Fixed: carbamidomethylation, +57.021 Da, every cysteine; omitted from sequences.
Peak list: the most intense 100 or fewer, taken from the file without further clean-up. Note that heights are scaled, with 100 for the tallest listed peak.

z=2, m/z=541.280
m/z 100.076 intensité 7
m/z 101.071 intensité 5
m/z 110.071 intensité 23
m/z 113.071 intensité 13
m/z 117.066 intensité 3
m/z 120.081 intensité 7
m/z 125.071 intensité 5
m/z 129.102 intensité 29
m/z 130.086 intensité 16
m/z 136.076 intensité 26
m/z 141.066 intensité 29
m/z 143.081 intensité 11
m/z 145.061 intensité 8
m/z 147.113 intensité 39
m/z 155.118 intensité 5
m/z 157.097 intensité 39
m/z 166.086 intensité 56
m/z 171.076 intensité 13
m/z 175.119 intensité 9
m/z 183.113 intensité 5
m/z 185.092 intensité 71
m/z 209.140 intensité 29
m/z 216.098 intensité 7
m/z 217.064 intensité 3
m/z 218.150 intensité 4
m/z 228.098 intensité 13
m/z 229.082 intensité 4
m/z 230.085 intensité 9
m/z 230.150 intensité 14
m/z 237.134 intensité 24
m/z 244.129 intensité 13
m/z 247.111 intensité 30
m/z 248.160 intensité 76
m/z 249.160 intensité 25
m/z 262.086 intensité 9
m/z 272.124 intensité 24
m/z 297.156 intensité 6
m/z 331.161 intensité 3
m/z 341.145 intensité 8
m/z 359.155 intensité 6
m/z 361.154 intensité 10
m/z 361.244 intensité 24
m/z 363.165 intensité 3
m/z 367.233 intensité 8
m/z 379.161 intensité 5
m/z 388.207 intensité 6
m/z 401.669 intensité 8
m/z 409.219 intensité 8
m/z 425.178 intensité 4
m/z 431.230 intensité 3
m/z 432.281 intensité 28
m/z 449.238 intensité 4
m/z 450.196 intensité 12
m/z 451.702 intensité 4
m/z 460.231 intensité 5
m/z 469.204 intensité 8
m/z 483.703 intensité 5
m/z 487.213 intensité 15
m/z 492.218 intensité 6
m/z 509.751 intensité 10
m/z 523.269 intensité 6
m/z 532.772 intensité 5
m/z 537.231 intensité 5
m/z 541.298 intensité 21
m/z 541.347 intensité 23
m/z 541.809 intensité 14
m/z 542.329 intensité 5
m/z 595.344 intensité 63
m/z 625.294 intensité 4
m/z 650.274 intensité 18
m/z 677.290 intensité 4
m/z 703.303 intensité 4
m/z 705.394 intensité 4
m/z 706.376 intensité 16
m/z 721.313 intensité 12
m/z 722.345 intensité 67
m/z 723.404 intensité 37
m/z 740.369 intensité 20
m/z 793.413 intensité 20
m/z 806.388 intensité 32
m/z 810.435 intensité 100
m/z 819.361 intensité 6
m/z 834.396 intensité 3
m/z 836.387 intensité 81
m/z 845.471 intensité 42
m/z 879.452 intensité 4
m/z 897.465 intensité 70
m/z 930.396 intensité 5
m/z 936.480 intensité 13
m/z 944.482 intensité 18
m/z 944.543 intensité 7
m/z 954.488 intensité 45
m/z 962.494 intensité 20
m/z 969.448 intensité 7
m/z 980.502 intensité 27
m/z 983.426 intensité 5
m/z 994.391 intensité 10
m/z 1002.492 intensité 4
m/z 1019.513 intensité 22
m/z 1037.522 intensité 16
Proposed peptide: (+26)-TGSSQYAITK
Certainty: medium, 80%
Next best: nothing close
Measured neutral mass: 1080.545 Da
Ions assigned: 147.113: y1, 248.160: y2, 361.244: y3, 432.281: y4, 595.344: y5, 723.404: y6, 810.435: y7, 897.465: y8, 449.238: y8^2, 954.488: y9, 185.092: b2, 272.124: b3, 359.155: b4, 487.213: b5, 650.274: b6, 721.313: b7, 834.396: b8, 129.102: y1-H2O, 130.086: y1-NH3, 230.150: y2-H2O, 705.394: y6-H2O, 706.376: y6-NH3, 793.413: y7-NH3, 879.452: y8-H2O, 936.480: y9-H2O, 341.145: b4-H2O, 469.204: b5-H2O, 703.303: b7-H2O, 100.076: a1, 157.097: a2, 244.129: a3, 331.161: a4, 117.066: internal GS-CO, 145.061: internal GS, 216.098: internal SQ, 363.165: internal QYA, 379.161: internal SQY, 450.196: internal SQYA, 101.071: Imm-Q, 136.076: Imm-Y

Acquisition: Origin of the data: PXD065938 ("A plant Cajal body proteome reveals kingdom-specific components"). Taxon: Nicotiana benthamiana. Experimental condition: material: leaf nuclear fractions and isolated Cajal bodies; extract: fluorescence-activated sorted nuclei and particles, crosslink reversed; method: label-free, Orbitrap Exploris 480, top20 HCD; pooled peak list. Proteins were digested with trypsin. Peaks come from MaxQuant's processed lists, in which most multiply charged fragments are given as 1+.